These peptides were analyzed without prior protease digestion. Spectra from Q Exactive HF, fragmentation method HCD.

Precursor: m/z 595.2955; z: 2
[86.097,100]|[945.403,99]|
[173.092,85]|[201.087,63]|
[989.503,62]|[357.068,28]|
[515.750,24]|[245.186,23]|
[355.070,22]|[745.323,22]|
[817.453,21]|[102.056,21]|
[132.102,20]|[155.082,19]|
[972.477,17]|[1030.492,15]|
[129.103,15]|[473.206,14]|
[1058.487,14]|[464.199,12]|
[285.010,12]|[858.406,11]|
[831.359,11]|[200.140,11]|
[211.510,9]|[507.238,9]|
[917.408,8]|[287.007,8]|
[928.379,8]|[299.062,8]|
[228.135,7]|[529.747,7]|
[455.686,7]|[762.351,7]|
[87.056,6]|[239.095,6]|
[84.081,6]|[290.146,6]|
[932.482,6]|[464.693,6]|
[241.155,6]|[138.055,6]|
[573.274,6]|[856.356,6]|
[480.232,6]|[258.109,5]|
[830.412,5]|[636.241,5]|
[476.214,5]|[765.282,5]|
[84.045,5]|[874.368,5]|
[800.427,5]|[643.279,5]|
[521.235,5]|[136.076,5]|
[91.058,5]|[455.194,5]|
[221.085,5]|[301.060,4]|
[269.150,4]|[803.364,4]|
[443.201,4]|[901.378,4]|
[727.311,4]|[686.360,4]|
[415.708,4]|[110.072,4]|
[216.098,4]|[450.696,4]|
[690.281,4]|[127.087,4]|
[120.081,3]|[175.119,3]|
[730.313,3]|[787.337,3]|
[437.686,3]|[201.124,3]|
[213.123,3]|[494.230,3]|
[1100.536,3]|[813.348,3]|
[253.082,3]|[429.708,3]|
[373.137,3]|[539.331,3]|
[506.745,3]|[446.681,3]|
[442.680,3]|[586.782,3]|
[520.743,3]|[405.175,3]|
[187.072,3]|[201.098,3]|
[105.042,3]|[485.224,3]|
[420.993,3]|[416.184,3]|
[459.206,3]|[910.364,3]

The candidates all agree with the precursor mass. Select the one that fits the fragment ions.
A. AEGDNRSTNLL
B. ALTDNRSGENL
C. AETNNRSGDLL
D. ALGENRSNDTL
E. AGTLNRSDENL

A fits best.

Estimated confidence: 99%
Identified fragments:
E-H2O immonium: 84.045
L/I immonium: 86.097
N immonium: 87.056
E immonium: 102.056
y1: 132.102
a2: 173.092
int(EG): 187.072
int(NL-CO): 200.140
b2: 201.087
int(TN): 216.098
int(NL): 228.135
y2: 245.186
b3: 258.109
b4: 373.137
b8++: 416.184
int(GDNR): 443.201
b9-H2O++: 464.199
b9-NH3++: 464.693
b9++: 473.206
b10-H2O++: 520.743
b10-NH3++: 521.235
b10++: 529.747
p-NH3++: 586.782
b6: 643.279
b7: 730.313
y7-NH3: 800.427
a8: 803.364
b8-H2O: 813.348
y7: 817.453
b8: 831.359
a9: 917.408
b9-NH3: 928.379
y8: 932.482
b9: 945.403
y9-NH3: 972.477
y9: 989.503
a10: 1030.492
b10: 1058.487
y10-H2O: 1100.536